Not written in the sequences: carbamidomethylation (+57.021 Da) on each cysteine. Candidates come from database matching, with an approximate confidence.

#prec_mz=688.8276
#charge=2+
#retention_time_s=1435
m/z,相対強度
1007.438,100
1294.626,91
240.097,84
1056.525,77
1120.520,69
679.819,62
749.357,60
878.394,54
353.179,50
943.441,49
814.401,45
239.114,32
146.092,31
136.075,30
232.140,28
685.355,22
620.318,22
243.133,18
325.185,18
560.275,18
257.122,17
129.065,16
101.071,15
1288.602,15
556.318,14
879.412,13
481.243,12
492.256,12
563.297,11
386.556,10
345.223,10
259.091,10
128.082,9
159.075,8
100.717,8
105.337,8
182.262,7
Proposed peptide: QQIEVSQ[+0.9840]CDIR
Probability correct: 0.90
Calculated monoisotopic mass: 1375.6402 Da
Order not shown by the fragments: V5-R11
Annotation:
878.39  y7
1007.44  y8
1120.52  y9
257.12  b2
239.11  b2-H2O
240.10  b2-NH3
353.18  b3-NH3
481.24  b4-H2O
101.07  a1
679.82  precursor-H2O++
243.13  int. IE

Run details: The specimen is from Paramecium tetraurelia. Digestion was done with trypsin. MS/MS acquired on timsTOF Pro 2.